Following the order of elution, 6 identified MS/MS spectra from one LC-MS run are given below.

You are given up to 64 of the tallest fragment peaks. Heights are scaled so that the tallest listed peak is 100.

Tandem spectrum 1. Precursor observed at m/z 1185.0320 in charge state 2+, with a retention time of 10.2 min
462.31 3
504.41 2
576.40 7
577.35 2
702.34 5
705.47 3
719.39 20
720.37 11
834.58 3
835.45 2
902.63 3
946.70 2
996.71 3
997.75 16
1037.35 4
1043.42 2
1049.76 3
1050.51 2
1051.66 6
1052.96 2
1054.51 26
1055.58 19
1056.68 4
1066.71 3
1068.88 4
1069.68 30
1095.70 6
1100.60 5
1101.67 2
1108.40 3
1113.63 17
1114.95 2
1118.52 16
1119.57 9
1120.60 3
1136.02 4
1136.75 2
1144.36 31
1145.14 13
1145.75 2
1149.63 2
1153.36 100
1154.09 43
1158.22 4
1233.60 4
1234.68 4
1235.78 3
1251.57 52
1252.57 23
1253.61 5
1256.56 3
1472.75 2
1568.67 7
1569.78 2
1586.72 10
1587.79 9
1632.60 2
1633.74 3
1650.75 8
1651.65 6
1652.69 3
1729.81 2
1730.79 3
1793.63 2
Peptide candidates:
  (itraq8)-RDEQSESDHM(ox)DQETVSR	almost certain, 99%
Elemental formula: C85[13C]7H149N30[15N]O40S
Interpreted peaks: 462.31 -> y4, 719.39 -> y6, 1793.63 -> y15, 576.40 -> b2, 705.47 -> b3, 1251.57 -> b8, 1650.75 -> b11, 1054.51 -> b15^2, 702.34 -> y6-NH3, 1100.60 -> y9-H2O, 902.63 -> b5-H2O, 1234.68 -> b8-NH3, 1633.74 -> b11-NH3, 1118.52 -> y9 or b7-H2O, 577.35 -> b2 13C, 720.37 -> y6 13C, 1101.67 -> y9-H2O 13C, 1235.78 -> b8-NH3 13C, 1252.57 -> b8 13C, 1651.65 -> b11 13C

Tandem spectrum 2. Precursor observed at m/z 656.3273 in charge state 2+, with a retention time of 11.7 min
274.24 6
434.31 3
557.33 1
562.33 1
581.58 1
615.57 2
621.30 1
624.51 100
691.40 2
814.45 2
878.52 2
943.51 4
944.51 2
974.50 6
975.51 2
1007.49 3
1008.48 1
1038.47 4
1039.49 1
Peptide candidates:
  (itraq8)-EQEM(ox)AEVR	highly likely, 90%
Elemental formula: C46[13C]7H90N15[15N]O20S
Interpreted peaks: 274.24 -> y2, 434.31 -> b1, 562.33 -> b2, 691.40 -> b3, 1038.47 -> b6, 1039.49 -> b6 13C

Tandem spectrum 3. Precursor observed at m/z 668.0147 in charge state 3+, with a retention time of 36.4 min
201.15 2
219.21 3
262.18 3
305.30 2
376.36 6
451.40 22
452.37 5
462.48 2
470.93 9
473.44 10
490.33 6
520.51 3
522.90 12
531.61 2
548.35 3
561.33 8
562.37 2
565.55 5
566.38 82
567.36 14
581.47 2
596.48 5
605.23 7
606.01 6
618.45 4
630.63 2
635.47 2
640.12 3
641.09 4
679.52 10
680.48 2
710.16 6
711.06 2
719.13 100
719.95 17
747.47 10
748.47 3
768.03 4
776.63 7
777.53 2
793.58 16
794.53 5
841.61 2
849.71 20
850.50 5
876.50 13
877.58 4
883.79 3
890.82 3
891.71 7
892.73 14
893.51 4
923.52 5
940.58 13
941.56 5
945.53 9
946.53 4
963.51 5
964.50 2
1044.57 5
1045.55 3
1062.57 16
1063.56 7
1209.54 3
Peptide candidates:
  (itraq8)-ANAGEESVM(ox)NLDK(itraq8)	almost certain, 99%
Elemental formula: C69[13C]14H140N22[15N]2O30S
Interpreted peaks: 451.40 -> y1, 566.38 -> y2, 679.52 -> y3, 793.58 -> y4, 940.58 -> y5, 470.93 -> y5^2, 520.51 -> y6^2, 376.36 -> b1, 490.33 -> b2, 561.33 -> b3, 618.45 -> b4, 747.47 -> b5, 876.50 -> b6, 963.51 -> b7, 1062.57 -> b8, 1209.54 -> b9, 719.13 -> b11^2, 548.35 -> y2-H2O, 923.52 -> y5-NH3, 945.53 -> b7-H2O, 473.44 -> b7-H2O^2, 1044.57 -> b8-H2O, 522.90 -> b8-H2O^2, 452.37 -> y1 13C, 562.37 -> b3 13C, 567.36 -> y2 13C, 680.48 -> y3 13C, 748.47 -> b5 13C, 794.53 -> y4 13C, 877.58 -> b6 13C, 941.56 -> y5 13C, 964.50 -> b7 13C, 1063.56 -> b8 13C

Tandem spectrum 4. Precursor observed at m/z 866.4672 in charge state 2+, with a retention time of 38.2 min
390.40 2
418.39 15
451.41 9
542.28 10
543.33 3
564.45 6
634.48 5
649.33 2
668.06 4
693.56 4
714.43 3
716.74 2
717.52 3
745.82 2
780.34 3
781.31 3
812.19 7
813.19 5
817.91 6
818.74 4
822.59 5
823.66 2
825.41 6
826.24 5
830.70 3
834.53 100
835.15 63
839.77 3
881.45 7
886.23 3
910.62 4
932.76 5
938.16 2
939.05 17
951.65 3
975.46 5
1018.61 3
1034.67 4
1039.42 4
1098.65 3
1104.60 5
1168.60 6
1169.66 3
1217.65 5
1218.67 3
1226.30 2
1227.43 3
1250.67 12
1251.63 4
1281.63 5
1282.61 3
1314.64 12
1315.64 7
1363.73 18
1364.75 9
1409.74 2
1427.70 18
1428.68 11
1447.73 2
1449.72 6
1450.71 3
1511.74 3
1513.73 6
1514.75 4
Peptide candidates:
  (itraq8)-ISEM(ox)EEELK(itraq8)	highly likely, 90%
Elemental formula: C60[13C]14H126N16[15N]2O26S
Interpreted peaks: 451.41 -> y1, 564.45 -> y2, 693.56 -> y3, 822.59 -> y4, 951.65 -> y5, 1098.65 -> y6, 1314.64 -> y8, 418.39 -> b1, 634.48 -> b3, 910.62 -> b5, 1039.42 -> b6, 1168.60 -> b7, 1281.63 -> b8, 390.40 -> a1, 823.66 -> y4 13C, 1169.66 -> b7 13C, 1282.61 -> b8 13C, 1315.64 -> y8 13C

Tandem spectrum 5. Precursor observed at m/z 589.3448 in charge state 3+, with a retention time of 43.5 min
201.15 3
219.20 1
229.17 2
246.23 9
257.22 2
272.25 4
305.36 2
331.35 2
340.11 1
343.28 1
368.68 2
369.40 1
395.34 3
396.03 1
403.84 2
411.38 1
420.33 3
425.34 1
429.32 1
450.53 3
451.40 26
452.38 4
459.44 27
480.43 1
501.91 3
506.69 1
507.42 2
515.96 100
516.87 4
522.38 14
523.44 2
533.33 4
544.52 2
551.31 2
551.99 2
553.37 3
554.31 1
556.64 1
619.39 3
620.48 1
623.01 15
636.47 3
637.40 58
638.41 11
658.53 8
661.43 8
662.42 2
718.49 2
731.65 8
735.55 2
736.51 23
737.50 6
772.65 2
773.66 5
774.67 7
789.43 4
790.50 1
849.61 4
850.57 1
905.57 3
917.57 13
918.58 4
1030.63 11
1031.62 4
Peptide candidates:
  (itraq8)-DLQQQLVDAK(itraq8)	almost certain, 99%
Elemental formula: C63[13C]14H132N20[15N]2O24
Interpreted peaks: 451.40 -> y1, 522.38 -> y2, 637.40 -> y3, 736.51 -> y4, 368.68 -> y4^2, 849.61 -> y5, 553.37 -> y7^2, 420.33 -> b1, 533.33 -> b2, 661.43 -> b3, 789.43 -> b4, 917.57 -> b5, 459.44 -> b5^2, 1030.63 -> b6, 515.96 -> b6^2, 623.01 -> b8^2, 658.53 -> b9^2, 619.39 -> y3-H2O, 718.49 -> y4-H2O, 452.38 -> y1 13C, 523.44 -> y2 13C, 620.48 -> y3-H2O 13C, 638.41 -> y3 13C, 662.42 -> b3 13C, 737.50 -> y4 13C, 790.50 -> b4 13C, 850.57 -> y5 13C, 918.58 -> b5 13C, 1031.62 -> b6 13C

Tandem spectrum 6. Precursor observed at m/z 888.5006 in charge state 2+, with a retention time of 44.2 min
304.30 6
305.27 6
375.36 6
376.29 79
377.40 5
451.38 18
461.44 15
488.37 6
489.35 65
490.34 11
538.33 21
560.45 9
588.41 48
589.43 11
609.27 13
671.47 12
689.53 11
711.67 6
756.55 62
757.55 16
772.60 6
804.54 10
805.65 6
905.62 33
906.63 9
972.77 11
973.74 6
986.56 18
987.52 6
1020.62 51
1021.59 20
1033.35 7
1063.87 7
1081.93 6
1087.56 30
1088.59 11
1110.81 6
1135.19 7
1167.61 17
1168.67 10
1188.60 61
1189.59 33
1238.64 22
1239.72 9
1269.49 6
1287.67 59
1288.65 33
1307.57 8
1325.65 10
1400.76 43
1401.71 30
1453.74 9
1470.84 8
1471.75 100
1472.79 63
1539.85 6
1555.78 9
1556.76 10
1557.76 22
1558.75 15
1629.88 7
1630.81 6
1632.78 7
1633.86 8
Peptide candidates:
  (itraq8)-AIVTTDDFASK(itraq8)	almost certain, 99%
Elemental formula: C65[13C]14H130N18[15N]2O25
Interpreted peaks: 451.38 -> y1, 538.33 -> y2, 609.27 -> y3, 756.55 -> y4, 986.56 -> y6, 1087.56 -> y7, 1188.60 -> y8, 1287.67 -> y9, 1400.76 -> y10, 376.29 -> b1, 489.35 -> b2, 588.41 -> b3, 689.53 -> b4, 905.62 -> b6, 1020.62 -> b7, 1167.61 -> b8, 1238.64 -> b9, 1325.65 -> b10, 671.47 -> b4-H2O, 772.60 -> b5-H2O, 1307.57 -> b10-H2O, 461.44 -> a2, 560.45 -> a3, 377.40 -> b1 13C, 490.34 -> b2 13C, 589.43 -> b3 13C, 757.55 -> y4 13C, 906.63 -> b6 13C, 987.52 -> y6 13C, 1021.59 -> b7 13C, 1088.59 -> y7 13C, 1168.67 -> b8 13C, 1189.59 -> y8 13C, 1239.72 -> b9 13C, 1288.65 -> y9 13C, 1401.71 -> y10 13C

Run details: Organism: Rattus rattus. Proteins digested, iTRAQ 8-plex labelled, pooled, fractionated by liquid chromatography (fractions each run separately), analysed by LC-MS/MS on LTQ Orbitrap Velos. The sample: material: INS-1E insulinoma cells; strain: INS-1E. The peptides come from proteins digested with trypsin. Fragmentation was carried out by CID, with LTQ Orbitrap Velos as the instrument. Expect fragment mass errors of up to 0.5 m/z.